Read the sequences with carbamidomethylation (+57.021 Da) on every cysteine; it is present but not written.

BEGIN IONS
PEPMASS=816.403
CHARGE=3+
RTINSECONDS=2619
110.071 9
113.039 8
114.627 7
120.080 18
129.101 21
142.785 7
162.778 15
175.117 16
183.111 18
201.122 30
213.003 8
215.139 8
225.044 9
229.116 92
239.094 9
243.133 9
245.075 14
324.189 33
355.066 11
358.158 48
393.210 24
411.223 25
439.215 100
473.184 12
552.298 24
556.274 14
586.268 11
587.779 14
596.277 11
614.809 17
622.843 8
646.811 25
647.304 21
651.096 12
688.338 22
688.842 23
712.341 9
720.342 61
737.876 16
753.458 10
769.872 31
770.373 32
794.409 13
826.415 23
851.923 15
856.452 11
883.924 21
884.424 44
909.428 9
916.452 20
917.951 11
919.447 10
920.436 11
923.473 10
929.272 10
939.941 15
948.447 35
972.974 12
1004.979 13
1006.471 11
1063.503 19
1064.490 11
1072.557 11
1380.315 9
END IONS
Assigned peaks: y(1) +R 175.117, y(7) 919.447, y(8) +S 1006.471, y(9) +G 1063.503, y(10)^2 +Q 596.277, y(11)^2 +T 646.811, y(12)^2 +F 720.342, y(13)^2 +V 769.872, y(14)^2 +L 826.415, y(15)^2 +D 883.924, y(16)^2 +E 948.447, y(17)^2 +L 1004.979, b(3) +(-17.03)-QVL 324.189, b(4) +D 439.215, b(5) +L 552.298, y(11)-64^2 614.809, y(12)-64^2 688.338, y(13)-64^2 737.876, y(15)-64^2 851.923, y(16)-64^2 916.452, y(16)-17^2 939.941, b(19)-17^2 1064.490, a(2) 183.111, a(4) 411.223, internal-LD-28 201.122, internal-LE-28 215.139, internal-LD 229.116, internal-LE 243.133, internal-ED 245.075, internal-DLE 358.158, internal-DLED 473.184, Imm-H 110.071, Imm-F 120.080, y(12)-64^2 13C 688.842, y(13)^2 13C 770.373
Candidate: (-17.03)-QVLDLEDLVFTQGSHFM(+15.99)ANKR
Probability correct: 0.99
PTMs: cyclisation to pyroglutamate on the N-terminus and oxidation on M17
Theoretical neutral mass: 2446.1951 Da
Explained intensity: 71%
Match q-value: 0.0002
Protein: U5 small nuclear ribonucleoprotein 200 kDa helicase (SNRNP200, O75643)
Protein's organism: Homo sapiens
Measured neutral mass: 2446.187 Da

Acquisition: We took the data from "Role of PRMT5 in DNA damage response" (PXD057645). Origin (species): Homo sapiens. Conditions of this sample: treatment: untreated. Proteins were cut into peptides with trypsin. MS/MS on Orbitrap Exploris 240, fragmentation by HCD.